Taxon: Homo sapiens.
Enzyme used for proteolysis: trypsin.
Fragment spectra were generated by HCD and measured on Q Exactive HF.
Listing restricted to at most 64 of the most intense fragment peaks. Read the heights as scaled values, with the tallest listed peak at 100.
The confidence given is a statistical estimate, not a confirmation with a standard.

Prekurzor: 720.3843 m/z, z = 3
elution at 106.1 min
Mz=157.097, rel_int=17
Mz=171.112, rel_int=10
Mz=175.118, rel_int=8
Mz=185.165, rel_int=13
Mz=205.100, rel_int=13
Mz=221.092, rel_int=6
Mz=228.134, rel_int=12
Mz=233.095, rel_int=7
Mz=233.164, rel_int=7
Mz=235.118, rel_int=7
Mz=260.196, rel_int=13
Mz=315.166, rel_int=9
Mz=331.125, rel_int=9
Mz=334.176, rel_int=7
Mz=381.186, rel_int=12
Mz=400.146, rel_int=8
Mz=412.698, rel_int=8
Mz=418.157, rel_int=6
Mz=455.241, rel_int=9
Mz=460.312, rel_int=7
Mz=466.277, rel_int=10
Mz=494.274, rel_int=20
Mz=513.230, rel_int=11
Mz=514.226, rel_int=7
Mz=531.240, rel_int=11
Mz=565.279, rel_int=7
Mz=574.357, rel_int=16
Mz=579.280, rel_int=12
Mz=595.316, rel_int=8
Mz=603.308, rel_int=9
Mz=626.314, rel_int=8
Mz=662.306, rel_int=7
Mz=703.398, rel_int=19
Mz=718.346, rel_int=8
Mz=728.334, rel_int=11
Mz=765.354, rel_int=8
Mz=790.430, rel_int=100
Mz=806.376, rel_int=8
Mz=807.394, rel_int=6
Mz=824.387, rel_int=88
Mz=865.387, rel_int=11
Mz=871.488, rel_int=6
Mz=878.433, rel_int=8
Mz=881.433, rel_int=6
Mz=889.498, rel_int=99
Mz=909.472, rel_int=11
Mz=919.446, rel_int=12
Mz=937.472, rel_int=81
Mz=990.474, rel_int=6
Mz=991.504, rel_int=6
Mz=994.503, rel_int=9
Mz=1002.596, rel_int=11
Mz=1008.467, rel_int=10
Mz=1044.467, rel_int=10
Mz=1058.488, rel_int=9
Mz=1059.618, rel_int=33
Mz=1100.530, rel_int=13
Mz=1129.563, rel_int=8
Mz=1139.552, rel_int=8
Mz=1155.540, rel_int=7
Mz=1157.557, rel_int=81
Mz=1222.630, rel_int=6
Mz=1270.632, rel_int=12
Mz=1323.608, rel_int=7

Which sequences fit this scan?
VGSHITGGDIYGIVSENSLIK (0.99)

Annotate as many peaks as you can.
260.196	y2
460.312	y4
574.357	y5
703.398	y6
790.430	y7
889.498	y8
1002.596	y9
1059.618	y10
157.097	b2
381.186	b4
494.274	b5
595.316	b6
824.387	b9
412.698	b9++
937.472	b10
1100.530	b11
1157.557	b12
579.280	b12++
1270.632	b13
871.488	y8-H2O
806.376	b9-H2O
1139.552	b12-H2O
466.277	a5
909.472	a10
1129.563	a12
171.112	internal-GI
221.092	internal-YG
315.166	internal-NSL
331.125	internal-SEN
334.176	internal-IYG
418.157	internal-SENS

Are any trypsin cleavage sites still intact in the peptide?
No missed cleavages.

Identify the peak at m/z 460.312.
mz=460.312; ion=y4; description=the last 4 residues (SLIK), charge 1+

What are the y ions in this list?
y2, y4, y5, y6, y7, y8, y9 and y10.

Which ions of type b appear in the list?
b2, b4, b5, b6, b9, b10, b11, b12 and b13.